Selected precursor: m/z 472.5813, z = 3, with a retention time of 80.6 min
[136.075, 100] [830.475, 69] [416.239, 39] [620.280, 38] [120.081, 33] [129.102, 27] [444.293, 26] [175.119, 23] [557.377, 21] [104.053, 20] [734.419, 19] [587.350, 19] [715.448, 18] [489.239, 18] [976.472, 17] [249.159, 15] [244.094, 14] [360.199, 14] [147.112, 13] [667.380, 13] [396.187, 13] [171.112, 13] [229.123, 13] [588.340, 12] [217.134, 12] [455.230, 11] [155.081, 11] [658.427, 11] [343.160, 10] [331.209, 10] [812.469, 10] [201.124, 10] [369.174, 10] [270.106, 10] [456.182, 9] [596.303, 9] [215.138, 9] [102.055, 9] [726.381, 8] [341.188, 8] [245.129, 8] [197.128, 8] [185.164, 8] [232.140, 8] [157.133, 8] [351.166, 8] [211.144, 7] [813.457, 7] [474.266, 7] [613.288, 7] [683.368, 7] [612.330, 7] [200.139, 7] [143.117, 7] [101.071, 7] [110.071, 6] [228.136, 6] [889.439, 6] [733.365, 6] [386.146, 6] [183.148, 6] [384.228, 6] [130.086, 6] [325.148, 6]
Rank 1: LGAAAIDAIMEGQR
Match confidence: 99%
Lower-ranked matches: n/a
Calculated monoisotopic mass: 1414.7238 Da | Backbone bonds with an ion: 8 of 13 | Source protein: ATP-dependent 6-phosphofructokinase (pfkA, A0A3E4IK69) | Position in protein: 274-287 | Taxon: Bacteroides intestinalis | Measured neutral mass: 1414.722 Da | Residues the ladder does not order: L1-G2, I6-D7, G12-Q13
Peak identities: 101.071: Imm-Q | 102.055: Imm-E | 104.053: Imm-M | 143.117: a2 | 171.112: b2 | 175.119: y1 | 245.129: y4²⁺ | 360.199: y3 | 384.228: b5 | 489.239: y4 | 612.330: b7 | 620.280: y5 | 683.368: b8 | 733.365: y6

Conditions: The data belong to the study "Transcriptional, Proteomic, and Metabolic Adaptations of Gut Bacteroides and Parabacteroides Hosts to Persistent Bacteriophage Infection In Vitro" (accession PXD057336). The sample was digested using trypsin. Run on Orbitrap Exploris 480, fragmented with HCD.